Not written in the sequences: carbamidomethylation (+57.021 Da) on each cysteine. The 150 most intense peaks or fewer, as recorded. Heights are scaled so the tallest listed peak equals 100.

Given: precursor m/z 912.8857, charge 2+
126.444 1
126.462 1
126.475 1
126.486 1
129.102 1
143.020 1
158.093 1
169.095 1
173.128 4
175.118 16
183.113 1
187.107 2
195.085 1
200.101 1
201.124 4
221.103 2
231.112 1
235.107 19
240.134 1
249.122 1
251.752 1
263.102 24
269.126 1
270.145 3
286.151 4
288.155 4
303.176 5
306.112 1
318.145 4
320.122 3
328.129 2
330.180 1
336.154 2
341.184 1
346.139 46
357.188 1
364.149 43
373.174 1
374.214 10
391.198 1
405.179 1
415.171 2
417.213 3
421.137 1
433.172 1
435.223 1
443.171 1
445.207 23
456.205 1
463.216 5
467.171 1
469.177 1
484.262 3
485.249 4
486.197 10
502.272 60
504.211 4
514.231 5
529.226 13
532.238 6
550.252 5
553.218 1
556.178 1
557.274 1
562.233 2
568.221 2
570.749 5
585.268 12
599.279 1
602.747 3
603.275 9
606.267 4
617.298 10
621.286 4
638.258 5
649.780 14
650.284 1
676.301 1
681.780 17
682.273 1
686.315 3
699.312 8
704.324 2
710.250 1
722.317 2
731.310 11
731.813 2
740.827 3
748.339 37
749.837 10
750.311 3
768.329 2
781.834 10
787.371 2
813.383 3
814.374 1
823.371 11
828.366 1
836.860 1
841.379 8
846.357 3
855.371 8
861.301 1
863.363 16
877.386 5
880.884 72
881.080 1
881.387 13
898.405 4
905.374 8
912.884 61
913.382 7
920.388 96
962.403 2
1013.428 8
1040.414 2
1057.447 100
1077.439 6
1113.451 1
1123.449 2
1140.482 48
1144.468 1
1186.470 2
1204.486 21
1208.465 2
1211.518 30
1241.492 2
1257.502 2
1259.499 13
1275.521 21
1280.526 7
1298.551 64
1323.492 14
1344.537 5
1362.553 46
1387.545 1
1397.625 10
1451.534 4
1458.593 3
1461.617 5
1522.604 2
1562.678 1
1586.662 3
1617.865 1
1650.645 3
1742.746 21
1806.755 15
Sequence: DFTVSAM(ox)HGDMDQAQR
How sure: 99%
Next best: none
Modifications: oxidation on M7 | Elemental formula: C73H113N23O28S2 | Theoretical neutral mass: 1823.7567 Da | Precursor mass error: +0.1 ppm | Matched intensity: 89% | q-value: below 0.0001 | Precursor neutral mass: 1823.757 Da
Fragment annotation: 175.118 y1 | 303.176 y2 | 374.214 y3 | 502.272 y4 | 617.298 y5 | 748.339 y6 | 863.363 y7 | 920.388 y8 | 1057.447 y9 | 529.226 y9(2+) | 1204.486 y10 | 602.747 y10(2+) | 1275.521 y11 | 638.258 y11(2+) | 1362.553 y12 | 681.780 y12(2+) | 1461.617 y13 | 731.310 y13(2+) | 1562.678 y14 | 781.834 y14(2+) | 855.371 y15(2+) | 263.102 b2 | 364.149 b3 | 463.216 b4 | 550.252 b5 | 621.286 b6 | 768.329 b7 | 905.374 b8 | 962.403 b9 | 1077.439 b10 | 1208.465 b11 | 1323.492 b12 | 1451.534 b13 | 1522.604 b14 | 1650.645 b15 | 158.093 y1-NH3 | 286.151 y2-NH3 | 357.188 y3-NH3 | 484.262 y4-H2O | 485.249 y4-NH3 | 599.279 y5-H2O | 1040.414 y9-NH3 | 1140.482 y10-CH4SO | 1186.470 y10-H2O | 1211.518 y11-CH4SO | 1257.502 y11-H2O | 606.267 y11-CH4SO(2+) | 1298.551 y12-CH4SO | 1344.537 y12-H2O | 649.780 y12-CH4SO(2+) | 1397.625 y13-CH4SO | 699.312 y13-CH4SO(2+) | 722.317 y13-H2O(2+) | 749.837 y14-CH4SO(2+) | 823.371 y15-CH4SO(2+) | 846.357 y15-H2O(2+) | 346.139 b3-H2O | 445.207 b4-H2O | 532.238 b5-H2O | 603.275 b6-H2O | 704.324 b7-CH4SO | 750.311 b7-H2O | 841.379 b8-CH4SO | 898.405 b9-CH4SO | 1013.428 b10-CH4SO | 1144.468 b11-CH4SO | 1259.499 b12-CH4SO | 1458.593 b14-CH4SO | 235.107 a2 | 336.154 a3 | 435.223 a4 | 877.386 a8 | 880.884 precursor-CH4SO(2+) | 912.884 precursor(2+) | 169.095 internal-VS-H2O | 173.128 internal-TV-CO | 183.113 internal-TV-H2O | 187.107 internal-VS | 195.085 internal-HG | 200.101 internal-QA | 201.124 internal-TV | 231.112 internal-FT-H2O | 249.122 internal-FT | 270.145 internal-TVS-H2O | 288.155 internal-TVS | 306.112 internal-SAM(ox) | 405.179 internal-VSAM(ox) | 443.171 internal-SAM(ox)H | 650.284 y12-CH4SO(2+)+i | 731.813 y13(2+)+i | 881.387 precursor-CH4SO(2+)+i | 913.382 precursor(2+)+i

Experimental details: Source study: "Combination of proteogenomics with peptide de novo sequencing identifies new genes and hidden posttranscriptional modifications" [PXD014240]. Source organism: Sordaria macrospora. Conditions of this sample: strain: R19027 (wild type); genotype: wild type; genome: PRJNA391581; material: mycelium; time: 7 days; medium: BMM liquid medium; method: trypsin digestion, pH 8. Proteins were proteolysed with trypsin.